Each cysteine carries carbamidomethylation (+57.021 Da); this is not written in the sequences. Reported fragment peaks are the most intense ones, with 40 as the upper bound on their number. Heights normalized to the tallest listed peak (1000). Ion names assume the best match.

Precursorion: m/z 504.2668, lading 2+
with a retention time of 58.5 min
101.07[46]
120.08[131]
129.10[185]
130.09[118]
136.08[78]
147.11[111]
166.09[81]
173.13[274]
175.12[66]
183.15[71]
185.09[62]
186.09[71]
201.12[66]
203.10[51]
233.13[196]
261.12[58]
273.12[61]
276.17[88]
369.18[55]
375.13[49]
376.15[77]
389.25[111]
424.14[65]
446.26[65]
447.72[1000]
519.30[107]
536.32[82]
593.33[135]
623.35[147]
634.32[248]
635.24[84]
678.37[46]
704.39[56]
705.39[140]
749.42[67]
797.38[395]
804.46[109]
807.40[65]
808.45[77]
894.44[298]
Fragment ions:
147.11: y1
519.30: y4
634.32: y5
797.38: y6
894.44: y7
447.72: y7 2+
129.10: y1-H2O
130.09: y1-NH3
183.15: a2
233.13: internal-PY-CO
261.12: internal-PY
375.13: internal-DMQ
376.15: internal-PYD
635.24: internal-PYDMQ
101.07: imm Q
136.08: imm Y
Peptide matches:
1. IPYDMQIK: confident
Mods: none | Elemental formula: C46H74N10O13S | Matched intensity: 59% | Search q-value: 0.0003 | Protein's organism: Marchantia polymorpha | Precursor neutral mass: 1006.519 Da | Stretches of unproven order: M5-I7

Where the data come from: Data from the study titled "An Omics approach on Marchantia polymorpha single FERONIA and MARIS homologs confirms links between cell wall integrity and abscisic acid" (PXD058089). In terms of species, the sample is from Marchantia polymorpha. Sample conditions: run type: fraction series; material: thallus with rhizoids; pooled conditions: Tak-1, Tak-2, Mpfer-1, Mpmri-1; extract: strong cation exchange fractionation; fraction: SCX fraction 6. The protein sample was treated with trypsin for digestion. Precursors were fragmented using HCD; instrument: Q Exactive Plus.